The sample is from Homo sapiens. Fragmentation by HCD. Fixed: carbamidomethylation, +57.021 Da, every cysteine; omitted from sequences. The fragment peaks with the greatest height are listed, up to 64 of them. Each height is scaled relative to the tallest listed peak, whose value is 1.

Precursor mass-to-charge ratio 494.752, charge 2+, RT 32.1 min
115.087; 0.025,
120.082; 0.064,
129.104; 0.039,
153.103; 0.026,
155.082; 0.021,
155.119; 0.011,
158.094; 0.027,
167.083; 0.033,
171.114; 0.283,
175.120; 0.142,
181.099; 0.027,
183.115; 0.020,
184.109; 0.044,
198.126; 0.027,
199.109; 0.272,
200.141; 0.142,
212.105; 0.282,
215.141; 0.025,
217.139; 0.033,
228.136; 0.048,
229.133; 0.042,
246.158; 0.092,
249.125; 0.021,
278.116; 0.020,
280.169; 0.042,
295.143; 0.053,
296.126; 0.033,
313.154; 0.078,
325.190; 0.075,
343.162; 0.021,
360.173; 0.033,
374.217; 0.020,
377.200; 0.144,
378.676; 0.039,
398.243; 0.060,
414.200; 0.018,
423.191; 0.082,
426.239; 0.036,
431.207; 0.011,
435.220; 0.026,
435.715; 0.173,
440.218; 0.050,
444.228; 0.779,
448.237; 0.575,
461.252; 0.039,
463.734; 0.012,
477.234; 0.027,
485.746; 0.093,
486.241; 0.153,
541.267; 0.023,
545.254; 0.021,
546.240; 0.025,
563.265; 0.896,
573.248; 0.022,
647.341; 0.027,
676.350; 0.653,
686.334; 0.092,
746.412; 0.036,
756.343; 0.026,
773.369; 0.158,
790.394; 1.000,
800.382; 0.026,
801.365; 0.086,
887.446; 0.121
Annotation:
mz,ion
175.120,y1 +R
246.158,y2 +A
377.200,y3 +M
448.237,y4 +A
563.265,y5 +D
676.350,y6 +L
790.394,y7 +N
887.446,y8 +P
444.228,y8²⁺
199.109,b2 +TP
313.154,b3 +N
426.239,b4 +L
541.267,b5 +D
158.094,y1-NH3
229.133,y2-NH3
360.173,y3-NH3
431.207,y4-NH3
545.254,y5-H2O
546.240,y5-NH3
773.369,y7-NH3
435.220,y8-H2O²⁺
435.715,y8-NH3²⁺
181.099,b2-H2O
295.143,b3-H2O
296.126,b3-NH3
171.114,a2
398.243,a4
485.746,prec-H2O²⁺
486.241,prec-NH3²⁺
184.109,int PN-CO
200.141,int NL-CO
212.105,int PN
228.136,int NL
325.190,int PNL
343.162,int NLD
414.200,int NLDA
440.218,int PNLD
Proposed sequence: TPNLDAMAR
Reliability: secure
Elemental formula: C40H69N13O14S
Theoretical neutral mass: 987.4808 Da
Share of listed intensity explained: 88%
Protein match: Ectonucleotide pyrophosphatase/phosphodiesterase family member 7 (ENPP7, Q6UWV6)
Position in protein: 51-59
Measured neutral mass: 987.489 Da